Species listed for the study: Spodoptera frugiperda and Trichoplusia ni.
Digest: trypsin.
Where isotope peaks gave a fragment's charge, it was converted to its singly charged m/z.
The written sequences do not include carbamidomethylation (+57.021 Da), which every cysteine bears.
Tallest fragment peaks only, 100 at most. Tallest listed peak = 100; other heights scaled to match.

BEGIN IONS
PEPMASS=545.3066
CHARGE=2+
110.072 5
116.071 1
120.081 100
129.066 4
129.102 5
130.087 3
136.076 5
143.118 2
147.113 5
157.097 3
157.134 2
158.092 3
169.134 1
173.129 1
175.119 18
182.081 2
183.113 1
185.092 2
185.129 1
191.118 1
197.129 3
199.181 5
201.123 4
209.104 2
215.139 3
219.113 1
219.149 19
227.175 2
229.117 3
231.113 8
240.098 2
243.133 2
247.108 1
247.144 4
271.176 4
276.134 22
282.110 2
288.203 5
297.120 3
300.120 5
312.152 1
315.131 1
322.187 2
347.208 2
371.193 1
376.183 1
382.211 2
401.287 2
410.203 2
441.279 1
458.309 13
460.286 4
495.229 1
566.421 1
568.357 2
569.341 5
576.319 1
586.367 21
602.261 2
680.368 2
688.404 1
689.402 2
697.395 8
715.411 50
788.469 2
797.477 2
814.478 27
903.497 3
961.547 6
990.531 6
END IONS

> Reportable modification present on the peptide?
No modification to report.

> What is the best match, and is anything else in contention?
GAFVEQGLLR, almost certain, 99%

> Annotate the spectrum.
120.081	Imm-F
715.411	y6
814.478	y7
276.134	b3
586.367	y5
219.149	int FV-CO
175.119	y1
458.309	y4
697.395	y6-H2O
961.547	y8
288.203	y2
199.181	int LL-CO
569.341	y5-NH3
247.144	int FV
201.123	int VE-CO
129.066	b2
271.176	y2-NH3
229.117	int VE
297.120	int EQG-H2O
158.092	y1-NH3
227.175	int LL
401.287	y3
219.113	int AF
315.131	int EQG
191.118	int AF-CO
441.279	y4-NH3